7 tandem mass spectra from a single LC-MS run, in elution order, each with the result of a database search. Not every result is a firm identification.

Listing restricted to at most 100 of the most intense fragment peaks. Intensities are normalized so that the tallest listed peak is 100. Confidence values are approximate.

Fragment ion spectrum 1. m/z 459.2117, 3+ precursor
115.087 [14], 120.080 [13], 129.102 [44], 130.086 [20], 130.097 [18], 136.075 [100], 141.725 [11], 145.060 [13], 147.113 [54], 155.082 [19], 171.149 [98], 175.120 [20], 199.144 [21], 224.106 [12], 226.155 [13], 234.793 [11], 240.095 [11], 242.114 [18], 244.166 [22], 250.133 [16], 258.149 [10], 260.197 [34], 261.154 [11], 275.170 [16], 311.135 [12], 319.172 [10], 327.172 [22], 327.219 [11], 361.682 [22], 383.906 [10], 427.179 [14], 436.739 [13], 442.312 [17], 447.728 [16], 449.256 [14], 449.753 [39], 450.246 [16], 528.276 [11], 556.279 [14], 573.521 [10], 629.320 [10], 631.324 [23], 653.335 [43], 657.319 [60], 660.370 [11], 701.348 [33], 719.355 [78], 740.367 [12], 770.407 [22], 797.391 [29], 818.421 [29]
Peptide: SGYSSPGSPGT(-h2o)PGSR (confidence 80%); or SGYSSPGSPGTPGS(-h2o)R (confidence 5%)
These differ only in where the modification sits.
Neutral mass: 1374.613 Da
Peaks accounted for, taking the likeliest candidate:
136.075 → Imm-Y
653.335 → y7
797.391 → y9
361.682 → y8-18(2+)
327.172 → y7(2+)
175.120 → y1
242.114 → internal-SPG
447.728 → y10(2+)
250.133 → y5(2+)
556.279 → y6
145.060 → b2
740.367 → y8
319.172 → y3

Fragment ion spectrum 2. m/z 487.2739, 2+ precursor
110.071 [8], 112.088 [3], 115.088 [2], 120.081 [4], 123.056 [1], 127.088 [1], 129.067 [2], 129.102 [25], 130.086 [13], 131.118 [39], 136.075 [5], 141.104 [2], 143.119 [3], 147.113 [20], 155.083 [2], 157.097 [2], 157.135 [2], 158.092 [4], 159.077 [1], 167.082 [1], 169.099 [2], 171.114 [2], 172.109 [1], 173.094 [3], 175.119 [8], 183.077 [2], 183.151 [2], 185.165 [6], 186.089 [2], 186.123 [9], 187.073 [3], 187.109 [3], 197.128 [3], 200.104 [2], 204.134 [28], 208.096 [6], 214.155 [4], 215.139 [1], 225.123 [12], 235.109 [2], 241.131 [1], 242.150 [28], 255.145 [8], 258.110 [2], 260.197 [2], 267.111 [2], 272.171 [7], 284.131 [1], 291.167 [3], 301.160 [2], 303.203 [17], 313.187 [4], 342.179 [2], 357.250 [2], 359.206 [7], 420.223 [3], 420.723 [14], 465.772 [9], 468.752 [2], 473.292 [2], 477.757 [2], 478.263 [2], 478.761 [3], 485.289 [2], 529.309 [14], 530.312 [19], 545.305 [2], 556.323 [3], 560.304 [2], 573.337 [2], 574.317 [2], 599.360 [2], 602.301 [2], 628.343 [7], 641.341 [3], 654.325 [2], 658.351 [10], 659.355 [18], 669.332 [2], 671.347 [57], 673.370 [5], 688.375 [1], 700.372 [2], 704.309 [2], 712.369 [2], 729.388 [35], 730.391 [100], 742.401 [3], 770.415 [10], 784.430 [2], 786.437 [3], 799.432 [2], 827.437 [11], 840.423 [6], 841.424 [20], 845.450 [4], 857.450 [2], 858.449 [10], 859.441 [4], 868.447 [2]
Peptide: (carb)-TRLAADVGK (confidence 80%)
Neutral mass: 972.533 Da
Peaks accounted for:
671.347 → b6
204.134 → y2
129.102 → y1-18
147.113 → y1
303.203 → y3
130.086 → y1-17
827.437 → b8
770.415 → b7
186.123 → y2-18
478.761 → p-17(2+)
556.323 → b5
187.109 → y2-17
112.088 → Imm-R-17
560.304 → y6
654.325 → b6-17
258.110 → internal-AAD
301.160 → b2

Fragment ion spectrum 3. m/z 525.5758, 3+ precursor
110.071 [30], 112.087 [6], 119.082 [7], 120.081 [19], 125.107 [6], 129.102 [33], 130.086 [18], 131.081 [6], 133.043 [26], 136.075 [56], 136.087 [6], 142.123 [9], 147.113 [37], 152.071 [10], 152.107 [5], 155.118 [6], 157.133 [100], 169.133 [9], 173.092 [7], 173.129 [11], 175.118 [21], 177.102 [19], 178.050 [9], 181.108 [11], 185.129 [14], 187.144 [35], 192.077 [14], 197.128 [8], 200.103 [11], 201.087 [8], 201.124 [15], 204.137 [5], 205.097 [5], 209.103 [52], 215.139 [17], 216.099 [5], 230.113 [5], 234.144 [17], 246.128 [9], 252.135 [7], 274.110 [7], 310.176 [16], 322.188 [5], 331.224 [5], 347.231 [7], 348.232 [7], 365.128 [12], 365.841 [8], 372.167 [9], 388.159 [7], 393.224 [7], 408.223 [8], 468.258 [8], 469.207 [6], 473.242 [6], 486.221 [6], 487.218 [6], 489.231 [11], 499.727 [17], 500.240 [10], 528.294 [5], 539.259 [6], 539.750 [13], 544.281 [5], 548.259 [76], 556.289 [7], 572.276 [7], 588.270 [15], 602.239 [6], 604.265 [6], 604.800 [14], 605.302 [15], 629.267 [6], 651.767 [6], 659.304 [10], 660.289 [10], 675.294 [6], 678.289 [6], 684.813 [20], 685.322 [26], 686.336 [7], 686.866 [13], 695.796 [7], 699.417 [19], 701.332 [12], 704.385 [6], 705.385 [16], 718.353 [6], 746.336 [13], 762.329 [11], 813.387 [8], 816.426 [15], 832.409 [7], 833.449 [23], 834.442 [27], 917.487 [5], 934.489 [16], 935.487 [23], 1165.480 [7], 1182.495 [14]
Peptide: not identified
Neutral mass: 1573.706 Da

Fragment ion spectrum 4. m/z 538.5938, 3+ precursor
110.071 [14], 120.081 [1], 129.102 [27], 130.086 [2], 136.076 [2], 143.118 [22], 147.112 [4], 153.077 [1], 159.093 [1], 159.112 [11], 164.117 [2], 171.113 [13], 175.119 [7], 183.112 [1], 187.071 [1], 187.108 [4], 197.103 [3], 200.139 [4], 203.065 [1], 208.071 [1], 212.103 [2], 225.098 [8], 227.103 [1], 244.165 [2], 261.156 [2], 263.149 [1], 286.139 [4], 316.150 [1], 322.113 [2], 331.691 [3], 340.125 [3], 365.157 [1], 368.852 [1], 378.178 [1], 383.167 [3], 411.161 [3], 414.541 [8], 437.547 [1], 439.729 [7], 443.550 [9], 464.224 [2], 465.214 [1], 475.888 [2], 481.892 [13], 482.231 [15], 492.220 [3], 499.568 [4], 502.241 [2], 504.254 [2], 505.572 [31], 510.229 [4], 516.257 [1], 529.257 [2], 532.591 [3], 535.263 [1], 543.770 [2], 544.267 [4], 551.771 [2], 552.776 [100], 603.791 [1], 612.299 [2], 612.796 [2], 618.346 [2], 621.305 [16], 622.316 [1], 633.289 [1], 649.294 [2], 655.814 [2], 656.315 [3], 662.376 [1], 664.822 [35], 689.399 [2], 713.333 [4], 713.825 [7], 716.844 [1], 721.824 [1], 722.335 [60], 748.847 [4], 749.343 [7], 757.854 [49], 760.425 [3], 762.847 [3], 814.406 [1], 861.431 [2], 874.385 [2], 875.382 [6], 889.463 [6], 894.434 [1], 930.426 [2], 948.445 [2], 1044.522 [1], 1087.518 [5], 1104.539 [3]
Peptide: VADSHPESERISMR (confidence 99%)
Formula: C65H108N22O24S | Neutral mass: 1612.760 Da
Peaks accounted for:
552.776 → y9(2+)
722.335 → y12(2+)
757.854 → y13(2+)
664.822 → y11(2+)
505.572 → y13(3+)
143.118 → a2
621.305 → y10(2+)
482.231 → y12(3+) iso1
110.071 → Imm-H
481.892 → y12(3+)
171.113 → b2
443.550 → y11(3+)
225.098 → internal-SH
749.343 → y13-17(2+)
439.729 → y7(2+)
713.825 → y12-17(2+)
175.119 → y1
1087.518 → y9-17
544.267 → y9-17(2+)
286.139 → b3
713.333 → y12-18(2+)
748.847 → y13-18(2+)
510.229 → b5
411.161 → internal-ADSH
1104.539 → y9
532.591 → p-18(3+)
331.691 → y5(2+)
492.220 → b5-18
197.103 → internal-SH-28
340.125 → internal-DSH
656.315 → y11-17(2+)
504.254 → y8(2+)
612.796 → y10-17(2+)
655.814 → y11-18(2+)
322.113 → internal-DSH-18
543.770 → y9-18(2+)
861.431 → y7-17
612.299 → y10-18(2+)
662.376 → y5
187.071 → internal-AD
227.103 → internal-PE
203.065 → internal-DS

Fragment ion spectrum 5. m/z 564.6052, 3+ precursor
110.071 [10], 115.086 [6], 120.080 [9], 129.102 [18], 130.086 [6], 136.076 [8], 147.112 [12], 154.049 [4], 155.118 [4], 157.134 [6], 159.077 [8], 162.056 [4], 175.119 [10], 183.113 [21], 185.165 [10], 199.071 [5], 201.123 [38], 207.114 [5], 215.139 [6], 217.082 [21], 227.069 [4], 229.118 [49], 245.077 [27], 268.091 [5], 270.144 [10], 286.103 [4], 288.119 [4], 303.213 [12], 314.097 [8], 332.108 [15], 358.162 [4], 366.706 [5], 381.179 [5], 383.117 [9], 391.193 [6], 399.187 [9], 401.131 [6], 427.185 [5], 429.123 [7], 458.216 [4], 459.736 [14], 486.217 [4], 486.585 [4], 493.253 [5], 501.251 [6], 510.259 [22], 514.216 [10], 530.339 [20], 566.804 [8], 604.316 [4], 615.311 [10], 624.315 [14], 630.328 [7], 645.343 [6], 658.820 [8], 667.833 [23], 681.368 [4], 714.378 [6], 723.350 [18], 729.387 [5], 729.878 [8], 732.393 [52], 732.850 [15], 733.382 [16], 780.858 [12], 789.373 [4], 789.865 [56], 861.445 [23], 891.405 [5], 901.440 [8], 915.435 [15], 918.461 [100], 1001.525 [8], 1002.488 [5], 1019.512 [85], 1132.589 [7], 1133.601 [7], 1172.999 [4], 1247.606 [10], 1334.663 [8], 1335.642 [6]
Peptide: IDESS(fo)LTGESDQVRK (confidence 90%)
Formula: C68H114N20O30 | Neutral mass: 1690.794 Da
Peaks accounted for:
918.461 → y8
1019.512 → y9
789.865 → y14(2+)
732.393 → y6
229.118 → b2
201.123 → a2
245.077 → internal-DE
861.445 → y7
667.833 → y12(2+)
510.259 → y9(2+)
217.082 → internal-ES
530.339 → y4
129.102 → y1-18
723.350 → y13-18(2+)
332.108 → internal-DES
624.315 → y11(2+)
459.736 → y8(2+)
780.858 → y14-18(2+)
147.112 → y1
303.213 → y2
615.311 → y11-18(2+)
1247.606 → y11
314.097 → internal-DES-18
658.820 → y12-18(2+)
566.804 → y10(2+)
159.077 → internal-TG
1334.663 → y12
901.440 → y8-17
1133.601 → y10 iso1
1132.589 → y10
130.086 → y1-17
215.139 → internal-LT
714.378 → y6-18
501.251 → y9-18(2+)
366.706 → y6(2+)
1002.488 → y9-17
199.071 → internal-ES-18
427.185 → b4-18
358.162 → b3
288.119 → internal-TGE

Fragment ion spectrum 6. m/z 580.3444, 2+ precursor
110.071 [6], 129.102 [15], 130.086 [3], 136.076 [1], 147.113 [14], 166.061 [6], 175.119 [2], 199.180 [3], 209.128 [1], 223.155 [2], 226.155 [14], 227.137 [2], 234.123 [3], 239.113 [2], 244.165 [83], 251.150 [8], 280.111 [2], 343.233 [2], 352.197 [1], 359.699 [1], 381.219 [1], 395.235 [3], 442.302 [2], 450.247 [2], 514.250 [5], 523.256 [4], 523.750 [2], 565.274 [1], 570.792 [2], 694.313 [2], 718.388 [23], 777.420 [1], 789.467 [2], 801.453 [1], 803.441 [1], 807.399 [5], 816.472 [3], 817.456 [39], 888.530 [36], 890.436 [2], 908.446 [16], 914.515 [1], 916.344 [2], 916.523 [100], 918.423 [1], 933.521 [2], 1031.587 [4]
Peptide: LLYRGDVVPK (confidence 98%)
Formula: C54H90N14O14 | Neutral mass: 1158.674 Da
Peaks accounted for:
916.523 → b8
244.165 → y2
817.456 → b7
888.530 → a8
718.388 → b6
129.102 → y1-18
147.113 → y1
226.155 → y2-18
130.086 → y1-17
199.180 → a2
343.233 → y3
450.247 → b8-17(2+)
933.521 → y8
442.302 → y4
227.137 → y2-17
136.076 → Imm-Y
359.699 → b6(2+)

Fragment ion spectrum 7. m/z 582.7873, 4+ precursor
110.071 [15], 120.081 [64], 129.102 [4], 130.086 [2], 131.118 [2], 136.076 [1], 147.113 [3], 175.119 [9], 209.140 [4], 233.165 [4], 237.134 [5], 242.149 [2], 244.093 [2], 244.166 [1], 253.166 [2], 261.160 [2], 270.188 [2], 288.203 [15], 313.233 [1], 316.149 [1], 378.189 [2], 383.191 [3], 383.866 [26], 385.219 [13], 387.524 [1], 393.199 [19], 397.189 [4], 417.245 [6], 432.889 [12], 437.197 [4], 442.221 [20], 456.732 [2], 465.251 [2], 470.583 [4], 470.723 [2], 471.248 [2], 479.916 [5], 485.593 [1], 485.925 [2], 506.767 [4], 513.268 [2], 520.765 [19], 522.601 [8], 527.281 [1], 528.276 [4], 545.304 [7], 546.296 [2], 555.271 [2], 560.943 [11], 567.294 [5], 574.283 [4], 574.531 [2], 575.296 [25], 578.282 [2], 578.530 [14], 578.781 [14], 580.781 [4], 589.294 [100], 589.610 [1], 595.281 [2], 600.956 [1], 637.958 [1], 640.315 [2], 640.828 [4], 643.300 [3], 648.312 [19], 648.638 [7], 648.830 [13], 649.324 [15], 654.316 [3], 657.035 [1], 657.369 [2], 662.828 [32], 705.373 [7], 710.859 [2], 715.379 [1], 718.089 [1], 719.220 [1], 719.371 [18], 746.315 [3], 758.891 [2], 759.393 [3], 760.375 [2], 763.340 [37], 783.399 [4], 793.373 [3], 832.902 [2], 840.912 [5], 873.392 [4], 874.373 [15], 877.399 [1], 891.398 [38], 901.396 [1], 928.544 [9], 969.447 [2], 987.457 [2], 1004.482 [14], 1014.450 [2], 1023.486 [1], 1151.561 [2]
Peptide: LRDNREQQHFLQDCQELR (confidence 99%)
Formula: C96H154N34O32S | Protein's organism: Mus musculus | Neutral mass: 2327.120 Da
Peaks accounted for:
589.294 → b9(2+)
120.081 → Imm-F
891.398 → y7
763.340 → y6
662.828 → b10(2+)
442.221 → b10(3+)
648.312 → y5
393.199 → b9(3+)
520.765 → b8(2+)
719.371 → b11(2+)
874.373 → y7-17
110.071 → Imm-H
288.203 → y2
578.781 → p-17(4+) iso1
1004.482 → y8
578.530 → p-17(4+)
385.219 → b3
560.943 → b13(3+)
175.119 → y1
522.601 → b12(3+)
545.304 → y4
648.638 → y15(3+)
417.245 → y3
479.916 → b11(3+)
840.912 → b13(2+)
580.781 → b9-17(2+)
233.165 → internal-FL-28
783.399 → b12(2+)
437.197 → y7-18(2+)
873.392 → y7-18
528.276 → y4-17
746.315 → y6-17
654.316 → b10-17(2+)
595.281 → b14(3+)
456.732 → b7(2+)
987.457 → y8-17
244.093 → internal-QD
253.166 → b2-17
578.282 → p-18(4+)
710.859 → b11-17(2+)
242.149 → internal-LQ
261.160 → internal-FL
1023.486 → b8-17
316.149 → y5-17(2+)

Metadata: The study covers Homo sapiens and Mus musculus. Recorded for this sample: strain: C57BL/6; material: cerebellum; genotype: wild type; extract: whole tissue lysate (8 M urea); method: Orbitrap Exploris 480. Digestion enzyme: trypsin. Precursors were fragmented using HCD.